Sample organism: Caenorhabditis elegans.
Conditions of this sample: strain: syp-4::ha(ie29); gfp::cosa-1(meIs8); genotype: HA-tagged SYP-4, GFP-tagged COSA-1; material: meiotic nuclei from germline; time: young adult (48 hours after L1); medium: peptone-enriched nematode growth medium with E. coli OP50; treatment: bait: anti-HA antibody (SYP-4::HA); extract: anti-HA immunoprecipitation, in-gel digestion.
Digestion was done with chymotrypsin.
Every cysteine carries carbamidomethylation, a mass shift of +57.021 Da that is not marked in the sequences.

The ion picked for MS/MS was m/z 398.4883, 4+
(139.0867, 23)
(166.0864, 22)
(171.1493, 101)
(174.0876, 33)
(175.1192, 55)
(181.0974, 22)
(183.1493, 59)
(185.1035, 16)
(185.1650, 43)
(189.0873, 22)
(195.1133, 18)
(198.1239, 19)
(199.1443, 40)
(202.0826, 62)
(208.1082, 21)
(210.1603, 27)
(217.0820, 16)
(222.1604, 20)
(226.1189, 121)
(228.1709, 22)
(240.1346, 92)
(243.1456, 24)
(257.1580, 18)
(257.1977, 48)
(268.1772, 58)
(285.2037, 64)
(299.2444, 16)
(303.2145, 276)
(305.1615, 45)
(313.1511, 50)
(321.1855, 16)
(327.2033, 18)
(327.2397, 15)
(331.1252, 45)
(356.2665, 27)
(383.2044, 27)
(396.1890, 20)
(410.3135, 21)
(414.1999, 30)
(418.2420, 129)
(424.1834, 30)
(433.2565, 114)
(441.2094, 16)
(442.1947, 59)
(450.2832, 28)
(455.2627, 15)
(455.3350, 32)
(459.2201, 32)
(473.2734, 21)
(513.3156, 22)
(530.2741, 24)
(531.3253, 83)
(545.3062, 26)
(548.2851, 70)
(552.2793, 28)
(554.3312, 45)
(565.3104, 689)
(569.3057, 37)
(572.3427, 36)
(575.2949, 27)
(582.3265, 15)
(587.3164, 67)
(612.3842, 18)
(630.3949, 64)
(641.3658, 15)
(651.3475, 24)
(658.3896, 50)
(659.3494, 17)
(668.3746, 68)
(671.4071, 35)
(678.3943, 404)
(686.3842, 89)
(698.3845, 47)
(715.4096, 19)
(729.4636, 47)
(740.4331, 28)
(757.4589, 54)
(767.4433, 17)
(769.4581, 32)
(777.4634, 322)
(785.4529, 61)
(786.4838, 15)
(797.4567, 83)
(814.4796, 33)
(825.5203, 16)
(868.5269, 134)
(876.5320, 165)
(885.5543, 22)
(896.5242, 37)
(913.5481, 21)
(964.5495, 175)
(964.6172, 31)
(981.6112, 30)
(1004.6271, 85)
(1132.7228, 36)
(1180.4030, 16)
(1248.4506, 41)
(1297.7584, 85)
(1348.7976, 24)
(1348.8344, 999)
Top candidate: KNSEKKVVIDKRF
Assignment confidence: very high, 99%
Modified residues: none
Chemical formula: C71H123N21O20
Calculated mass: 1589.9253 Da
Precursor mass error: -0.8 ppm
Intensity explained: 42%
Bonds covered: 9 of 12
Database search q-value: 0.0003
Protein: NUC153 domain-containing protein (CELE_F58B3.4, Q20969)
Location: 31-43
Observed mass: 1589.924 Da
Residues whose order the peaks leave open: K1-N2, S3-E4, K11-R12
Assigned peaks:
y1 166.0864
y3 450.2832
y4 565.3104
y5 678.3943
y6 777.4634
y7 876.5320
y8 1004.6271
y9 1132.7228
y11 1348.7976
b2 243.1456
b4 459.2201
b5 587.3164
b6 715.4096
b7 814.4796
b8 913.5481
y2-NH3 305.1615
y3-NH3 433.2565
y4-NH3 548.2851
b2-NH3 226.1189
b3-NH3 313.1511
b4-H2O 441.2094
b4-NH3 442.1947
b5-H2O 569.3057
b6-NH3 698.3845
b7-NH3 797.4567
b8-NH3 896.5242
a7 786.4838
a8 885.5543
internal-KVV 327.2397
internal-NSE 331.1252
internal-KKV 356.2665
internal-KKVV 455.3350
internal-SEKK 473.2734
internal-IDKR 513.3156